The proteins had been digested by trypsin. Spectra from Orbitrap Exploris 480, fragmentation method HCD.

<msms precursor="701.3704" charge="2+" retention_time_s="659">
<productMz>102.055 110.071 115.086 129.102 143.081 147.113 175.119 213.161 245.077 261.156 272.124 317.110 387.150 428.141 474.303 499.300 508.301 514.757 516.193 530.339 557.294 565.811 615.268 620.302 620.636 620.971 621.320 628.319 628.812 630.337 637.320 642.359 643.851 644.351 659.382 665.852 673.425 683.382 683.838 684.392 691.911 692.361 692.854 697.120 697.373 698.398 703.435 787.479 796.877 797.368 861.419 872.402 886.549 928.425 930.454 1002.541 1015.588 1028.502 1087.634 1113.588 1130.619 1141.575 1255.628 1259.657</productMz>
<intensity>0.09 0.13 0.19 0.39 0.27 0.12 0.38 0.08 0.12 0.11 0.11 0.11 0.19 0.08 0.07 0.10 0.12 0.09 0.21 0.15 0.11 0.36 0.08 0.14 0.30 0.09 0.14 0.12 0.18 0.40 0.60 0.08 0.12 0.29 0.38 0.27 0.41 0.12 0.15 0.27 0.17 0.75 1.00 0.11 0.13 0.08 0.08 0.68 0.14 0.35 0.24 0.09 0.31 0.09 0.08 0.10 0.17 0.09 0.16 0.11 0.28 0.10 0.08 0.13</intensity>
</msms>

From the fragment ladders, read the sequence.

The precursor has m/z 701.3704 and charge 2+, which gives a neutral mass of 1400.726 Da.

Starting from water plus a proton (19.018), the y series reads from the C-terminus:
y1 147.113: +128.095 = K
y2 261.156: +114.043 = N
y4 530.339: +269.183 = a gap that fits L/I + R (order open)
y5 659.382: +129.043 = E
y6 787.479: +128.097 = K
y7 886.549: +99.070 = V
y8 1015.588: +129.039 = E
y9 1130.619: +115.031 = D
y10 1259.657: +129.038 = E
Remaining mass between the last y ion and MH+: 142.08 = perhaps A + A

b ions, from the N-terminus, starting at a proton (1.007):
b2 143.081: +142.074 = perhaps A + A
b3 272.124: +129.043 = E
b4 387.150: +115.026 = D
b5 516.193: +129.043 = E
b6 615.268: +99.075 = V
b8 872.402: +257.134 = a gap that fits A + W, or E + K, or R + T (order open)
b9 1028.502: +156.100 = R
b10 1141.575: +113.073 = L/I
b11 1255.628: +114.053 = N
Last b -> MH+ - H2O (whole peptide): 128.09 = K

Reading, N- to C-terminus: [142.074 Da]EDEVKERLNK (unresolved stretches are given as masses). L stands for leucine or isoleucine, which have the same mass.

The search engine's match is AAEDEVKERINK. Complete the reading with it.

AA accounts for the 142.074 gap (calc. 142.074).
Total: 1400.726 Da calculated, 1400.726 Da from the precursor.

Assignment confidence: very high, 99%
Fragment matches:
ion	m/z
immonium E	102.06
a2	115.09
y1-H2O	129.10
b2	143.08
y1	147.11
internal-ED	245.08
y2	261.16
b3	272.12
b4	387.15
y8-H2O++	499.30
y8++	508.30
b9++	514.76
b5	516.19
y4	530.34
y9-NH3++	557.29
y9++	565.81
b6	615.27
y10-H2O++	621.32
b11++	628.32
y10++	630.34
y5-NH3	642.36
y5	659.38
y11++	665.85
precursor-H2O++	692.36
precursor-NH3++	692.85
y6	787.48
b8	872.40
y7	886.55
y8	1015.59
b9	1028.50
y9-NH3	1113.59
y9	1130.62
b10	1141.58
b11	1255.63
y10	1259.66